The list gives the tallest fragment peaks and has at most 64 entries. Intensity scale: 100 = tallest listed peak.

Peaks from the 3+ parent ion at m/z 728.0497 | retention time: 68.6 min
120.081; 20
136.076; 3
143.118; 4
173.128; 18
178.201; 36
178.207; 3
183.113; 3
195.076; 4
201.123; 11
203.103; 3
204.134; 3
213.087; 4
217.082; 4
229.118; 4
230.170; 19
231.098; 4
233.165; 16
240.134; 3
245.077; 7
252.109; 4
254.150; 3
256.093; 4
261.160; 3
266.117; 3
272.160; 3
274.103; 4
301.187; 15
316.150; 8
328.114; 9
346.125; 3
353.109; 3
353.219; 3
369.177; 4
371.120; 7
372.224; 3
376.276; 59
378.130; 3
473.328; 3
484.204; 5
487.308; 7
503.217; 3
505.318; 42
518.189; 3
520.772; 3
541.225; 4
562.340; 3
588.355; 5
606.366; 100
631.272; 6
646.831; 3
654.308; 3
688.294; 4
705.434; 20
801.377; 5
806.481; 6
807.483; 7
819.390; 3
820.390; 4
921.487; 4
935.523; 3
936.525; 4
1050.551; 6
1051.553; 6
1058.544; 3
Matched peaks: 606.366 is y3, 376.276 is y1, 505.318 is y2, 705.434 is y4, 120.081 is Imm-F, 230.170 is intact tag, 173.128 is int(IS-CO), 233.165 is a2, 201.123 is int(IS), 328.114 is int(DET-H2O), 316.150 is int(SLD), 487.308 is y2-H2O, 245.077 is int(DE), 631.272 is b6-H2O, 1051.553 is y7 iso1, 806.481 is y5, 1050.551 is y7, 801.377 is b8-H2O, 588.355 is y3-H2O, 213.087 is int(ET-H2O), 229.118 is int(LD), 231.098 is int(ET), 274.103 is int(DGT), 217.082 is int(DE-CO), 256.093 is int(DGT-H2O), 820.390 is b8 iso1, 819.390 is b8, 261.160 is b2, 254.150 is int(GTL-H2O), 346.125 is int(DET), 353.219 is y4^2, 272.160 is int(GTL), 183.113 is int(IS-H2O), 378.130 is int(FDD), 203.103 is int(ET-CO), 935.523 is y6
Best candidate: LFDDGTLGISLDETVTEK[TMT6plex]
Certainty: secure
Modifications: a TMT 6/10/11-plex tag on K18; Elemental formula: C93[13C]4H157N20[15N]O35; Backbone bonds with an ion: 9 of 17; Stretches of unproven order: L1-F2, D3-G8, I9-L11

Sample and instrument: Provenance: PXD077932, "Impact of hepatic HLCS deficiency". Organism(s): Mus musculus. The sample: run type: fraction series; material: liver; genotype: Hlcs floxed; time: 24 h fasted; tmt mix: eGFP-injected control and iCre-injected Hlcs liver knockout; fraction: 16. Digestion of the proteins employed trypsin. Setup: Orbitrap Fusion Lumos, HCD.